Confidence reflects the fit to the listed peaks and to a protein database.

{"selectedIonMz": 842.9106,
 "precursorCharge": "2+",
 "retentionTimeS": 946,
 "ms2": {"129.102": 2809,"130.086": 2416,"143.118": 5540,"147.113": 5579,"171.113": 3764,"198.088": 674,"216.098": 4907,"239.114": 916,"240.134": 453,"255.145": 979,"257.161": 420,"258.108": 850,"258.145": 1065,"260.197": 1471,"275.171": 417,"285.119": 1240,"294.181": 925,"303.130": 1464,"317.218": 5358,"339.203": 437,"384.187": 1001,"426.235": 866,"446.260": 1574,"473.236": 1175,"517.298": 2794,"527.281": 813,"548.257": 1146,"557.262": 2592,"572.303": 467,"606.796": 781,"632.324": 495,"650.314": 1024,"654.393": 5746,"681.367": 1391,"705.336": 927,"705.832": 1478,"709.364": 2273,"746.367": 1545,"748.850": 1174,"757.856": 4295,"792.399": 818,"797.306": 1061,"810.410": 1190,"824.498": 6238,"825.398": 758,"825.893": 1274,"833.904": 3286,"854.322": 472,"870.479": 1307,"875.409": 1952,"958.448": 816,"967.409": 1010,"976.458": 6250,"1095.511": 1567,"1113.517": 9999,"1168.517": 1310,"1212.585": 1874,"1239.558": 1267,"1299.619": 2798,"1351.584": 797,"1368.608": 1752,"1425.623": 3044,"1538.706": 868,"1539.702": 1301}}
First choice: GISQSVHTENDAEGIK [very high, 99%]
Modified residues: none; Theoretical neutral mass: 1683.8064 Da; Precursor error: +0.2 ppm; Cleavages seen: 14 of 15; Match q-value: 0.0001; Protein: Phosphopentomutase (deoB, B5Y8P0); Location: 247-262; Residues the ladder does not order: G1-I2
Interpreted peaks:
1113.517: y10
976.458: y9
147.113: y1
143.118: a2
317.218: y3
216.098: internal-SQ
757.856: y14 2+
171.113: b2
833.904: precursor-H2O 2+
1425.623: b14
129.102: y1-H2O
1299.619: y12
517.298: y5
557.262: y10 2+
130.086: y1-NH3
709.364: b7
875.409: y8
1212.585: y11
1368.608: b13
446.260: y4
1095.511: y10-H2O
746.367: y7
705.832: y13-NH3 2+
260.197: y2
303.130: internal-SQS
681.367: a7
1168.517: b11
1539.702: b15 13C
1239.558: b12
285.119: internal-SQS-H2O
810.410: b8
473.236: b5
748.850: y14-H2O 2+
548.257: y10-H2O 2+
258.145: b3
650.314: y12 2+
705.336: y13-H2O 2+
239.114: internal-HT
1538.706: b15
258.108: internal-AEG
792.399: b8-H2O
958.448: y9-H2O
1351.584: b13-NH3
606.796: y11 2+
198.088: internal-SQ-H2O
632.324: y6
572.303: b6
240.134: b3-H2O

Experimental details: Experimental condition: organism: SEM1b microbial consortium (Ruminiclostridium thermocellum, Coprothermobacter proteolyticus, Methanothermobacter thermautotrophicus and others); material: cells from culture; medium: spruce cellulose medium; time: 23 h. Cleavage enzyme: trypsin. These are HCD spectra acquired on Q Exactive.